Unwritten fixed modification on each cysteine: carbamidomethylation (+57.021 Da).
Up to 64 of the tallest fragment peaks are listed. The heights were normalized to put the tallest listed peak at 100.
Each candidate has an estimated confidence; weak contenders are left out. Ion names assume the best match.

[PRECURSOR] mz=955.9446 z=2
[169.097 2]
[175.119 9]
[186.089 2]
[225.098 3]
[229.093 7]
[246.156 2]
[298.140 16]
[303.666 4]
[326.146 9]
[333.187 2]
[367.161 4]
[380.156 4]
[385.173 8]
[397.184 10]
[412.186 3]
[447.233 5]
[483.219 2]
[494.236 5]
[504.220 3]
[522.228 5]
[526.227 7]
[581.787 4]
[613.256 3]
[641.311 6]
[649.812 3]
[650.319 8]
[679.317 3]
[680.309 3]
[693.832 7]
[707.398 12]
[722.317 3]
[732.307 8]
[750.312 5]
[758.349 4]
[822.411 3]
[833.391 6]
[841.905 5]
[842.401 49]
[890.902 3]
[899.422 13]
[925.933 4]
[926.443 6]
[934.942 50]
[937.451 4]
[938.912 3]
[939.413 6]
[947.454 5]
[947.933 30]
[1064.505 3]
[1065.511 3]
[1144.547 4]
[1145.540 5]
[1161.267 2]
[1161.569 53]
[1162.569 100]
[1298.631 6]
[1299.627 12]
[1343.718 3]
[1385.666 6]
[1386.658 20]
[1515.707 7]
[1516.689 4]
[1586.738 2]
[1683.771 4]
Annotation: 175.119 is y1; 246.156 is y2; 333.187 is y3; 447.233 is y4; 822.411 is y7; 1064.505 is y9; 1161.569 is y10; 1298.631 is y11; 649.812 is y11++; 1385.666 is y12; 841.905 is y15++; 229.093 is b2; 326.146 is b3; 397.184 is b4; 526.227 is b5; 613.256 is b6; 750.312 is b7; 1144.547 is y10-NH3; 641.311 is y11-NH3++; 833.391 is y15-NH3++; 380.156 is b4-NH3; 732.307 is b7-H2O; 722.317 is a7; 298.140 is int PAE; 385.173 is int PAES; 412.186 is int NPAE; 522.228 is int PAESH; 1065.511 is y9 isotope
ID: (carb)-ANPAESHPQNDFINSAR, probability 85%; else something else, probability 15%
Monoisotopic mass: 1909.8667 Da
Matched intensity: 34%
Backbone bonds with an ion: 12 of 16
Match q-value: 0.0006
Order taken from the database: A1-N2, Q9-N10, D11-I13

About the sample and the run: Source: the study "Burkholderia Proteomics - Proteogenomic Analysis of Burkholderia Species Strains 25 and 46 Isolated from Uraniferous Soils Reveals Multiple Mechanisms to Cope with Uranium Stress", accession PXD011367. Sample from Burkholderia sp. H5.7(2011). Sample conditions: strain: SRS-46; genome: SAMN08567954; material: cells; treatment: uranyl nitrate; dose: 1000 µM uranium; time: 1 day; medium: 4 M medium with 0.04% yeast extract. Proteins were proteolysed with trypsin. Instrument of acquisition: Q Exactive.